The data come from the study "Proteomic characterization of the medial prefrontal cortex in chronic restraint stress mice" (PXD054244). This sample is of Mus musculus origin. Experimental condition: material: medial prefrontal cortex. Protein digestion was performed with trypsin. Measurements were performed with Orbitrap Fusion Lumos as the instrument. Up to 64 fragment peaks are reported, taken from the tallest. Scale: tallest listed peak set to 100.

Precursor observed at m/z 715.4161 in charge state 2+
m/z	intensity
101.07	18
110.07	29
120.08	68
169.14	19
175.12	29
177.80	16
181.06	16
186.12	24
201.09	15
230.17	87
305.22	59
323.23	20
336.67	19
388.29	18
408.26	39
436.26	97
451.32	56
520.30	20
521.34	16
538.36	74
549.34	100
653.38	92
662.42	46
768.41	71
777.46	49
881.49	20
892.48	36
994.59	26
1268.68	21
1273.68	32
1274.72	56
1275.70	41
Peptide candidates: {"(+304.21)-MIDLDSK(+304.21)": "tentative", "(+304.21)-MIDDLSK(+304.21)": "speculative"}
Measured neutral mass: 1428.818 Da
Matched peaks under the best match:
| m/z | ion |
|---|---|
| 549.34 | b2 |
| 436.26 | b1 |
| 653.38 | y3 |
| 538.36 | y2 |
| 305.22 | cleaved tag |
| 451.32 | y1 |
| 777.46 | b4 |
| 408.26 | a1 |
| 892.48 | b5 |
| 994.59 | y6 |
| 881.49 | y5 |
| 521.34 | a2 |